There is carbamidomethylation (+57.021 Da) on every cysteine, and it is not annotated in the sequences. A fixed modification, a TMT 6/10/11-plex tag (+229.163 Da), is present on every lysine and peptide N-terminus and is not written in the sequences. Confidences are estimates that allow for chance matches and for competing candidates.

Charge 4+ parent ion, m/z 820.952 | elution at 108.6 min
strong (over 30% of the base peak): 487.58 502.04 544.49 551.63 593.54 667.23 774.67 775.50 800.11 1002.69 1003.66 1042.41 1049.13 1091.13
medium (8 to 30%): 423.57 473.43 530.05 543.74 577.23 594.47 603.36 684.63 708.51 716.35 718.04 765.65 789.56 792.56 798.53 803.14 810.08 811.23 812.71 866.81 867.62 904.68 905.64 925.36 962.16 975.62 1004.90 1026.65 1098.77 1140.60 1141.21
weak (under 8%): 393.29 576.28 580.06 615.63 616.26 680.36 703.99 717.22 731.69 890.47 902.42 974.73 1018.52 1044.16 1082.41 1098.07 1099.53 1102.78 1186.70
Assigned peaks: y4+ (792.56) | y6+ (1002.69) | y6++ (502.04) | y7++ (551.63) | y9++ (680.36) | y12++ (866.81) | y16++ (1098.07) | b2+ (716.35) | b3++ (423.57) | b4++ (487.58) | b5++ (543.74) | b6++ (593.54) | b7++ (667.23) | b11++ (904.68) | b2+ iso1 (717.22)
Best candidate: KEEQLVFTDVCNEEVPIYKPR (prob. 99%)
PTMs: only the fixed ones
Protein's organism: Paratrimastix pyriformis
Residues the ladder does not order: K1-E2, T8-D9, V10-C11, P16-I17, Y18-R21

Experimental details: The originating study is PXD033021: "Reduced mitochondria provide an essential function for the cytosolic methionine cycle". Source species: Paratrimastix pyriformis. Sample conditions: material: cells; tmt channels: differential centrifugation subcellular fractions (LOPIT). Digestion: trypsin. MS/MS on Orbitrap Fusion, fragmentation by CID. Expect fragment mass errors of up to 0.5 m/z.